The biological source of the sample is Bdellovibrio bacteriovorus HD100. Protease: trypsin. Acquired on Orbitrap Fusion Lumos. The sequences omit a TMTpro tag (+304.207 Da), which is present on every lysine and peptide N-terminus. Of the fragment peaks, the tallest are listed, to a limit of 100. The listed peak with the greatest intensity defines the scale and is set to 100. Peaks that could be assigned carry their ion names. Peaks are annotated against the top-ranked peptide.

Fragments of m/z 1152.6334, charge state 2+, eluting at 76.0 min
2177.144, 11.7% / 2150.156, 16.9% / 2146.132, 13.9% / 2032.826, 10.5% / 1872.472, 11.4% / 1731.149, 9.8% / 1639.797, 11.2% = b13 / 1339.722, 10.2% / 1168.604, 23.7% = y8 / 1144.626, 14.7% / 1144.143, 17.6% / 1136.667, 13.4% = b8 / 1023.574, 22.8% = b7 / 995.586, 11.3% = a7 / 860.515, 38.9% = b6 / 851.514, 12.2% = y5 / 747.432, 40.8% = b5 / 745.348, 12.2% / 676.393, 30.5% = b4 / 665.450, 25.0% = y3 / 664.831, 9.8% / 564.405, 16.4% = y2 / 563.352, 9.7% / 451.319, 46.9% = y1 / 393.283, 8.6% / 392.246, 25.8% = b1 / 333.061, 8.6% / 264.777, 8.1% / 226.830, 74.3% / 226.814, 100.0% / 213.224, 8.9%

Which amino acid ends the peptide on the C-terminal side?
Lysine, i.e. K.

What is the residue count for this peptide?
It contains 16 residues.

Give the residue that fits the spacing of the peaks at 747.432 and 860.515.
The residue matching the gap of 113.083 is leucine or isoleucine (L/I), residue mass 113.084.

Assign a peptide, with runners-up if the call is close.
SLGNAIYLSDDADTIK [99%]